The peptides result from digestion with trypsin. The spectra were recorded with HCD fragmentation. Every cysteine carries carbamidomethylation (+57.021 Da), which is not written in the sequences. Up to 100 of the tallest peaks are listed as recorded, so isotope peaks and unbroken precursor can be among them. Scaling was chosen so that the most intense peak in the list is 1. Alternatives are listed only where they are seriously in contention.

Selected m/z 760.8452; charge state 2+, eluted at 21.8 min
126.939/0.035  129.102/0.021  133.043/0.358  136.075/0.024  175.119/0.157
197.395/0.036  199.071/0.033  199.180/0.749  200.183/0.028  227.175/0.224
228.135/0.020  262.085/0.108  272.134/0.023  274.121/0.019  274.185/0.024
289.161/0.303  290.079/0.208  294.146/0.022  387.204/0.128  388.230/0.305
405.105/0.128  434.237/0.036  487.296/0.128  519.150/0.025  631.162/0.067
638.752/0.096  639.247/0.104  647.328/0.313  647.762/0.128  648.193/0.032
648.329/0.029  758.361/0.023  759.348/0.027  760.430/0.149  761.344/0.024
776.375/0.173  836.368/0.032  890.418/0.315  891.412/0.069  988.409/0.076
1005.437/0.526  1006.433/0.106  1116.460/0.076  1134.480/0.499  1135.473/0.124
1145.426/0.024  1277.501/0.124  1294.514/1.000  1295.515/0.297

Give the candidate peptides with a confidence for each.
1. LICEDNECVVNR [0.99]

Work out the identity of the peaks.
133.043 = Imm-C(cam), 175.119 = y1+, 199.180 = a2+, 200.183 = a2+ M+1, 227.175 = b2+, 262.085 = internal CE-CO, 272.134 = y2-NH3+, 274.121 = internal IC, 289.161 = y2+, 290.079 = internal CE, 387.204 = b3+, 388.230 = y3+, 405.105 = internal CED, 487.296 = y4+, 519.150 = internal CEDN, 638.752 = y10-H2O++, 639.247 = y10-NH3++, 647.328 = y5+, 647.762 = y10++, 648.329 = y5+ M+1, 758.361 = y6-H2O+, 776.375 = y6+, 890.418 = y7+, 988.409 = y8-NH3+, 1005.437 = y8+, 1006.433 = y8+ M+1, 1116.460 = y9-H2O+, 1134.480 = y9+, 1277.501 = y10-NH3+, 1294.514 = y10+, 1295.515 = y10+ M+1

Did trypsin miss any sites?
None.

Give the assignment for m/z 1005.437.
You are looking at y8+ at m/z 1005.437, which corresponds to the last 8 residues (DNECVVNR), charge 1+.

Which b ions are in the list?
b2 and b3.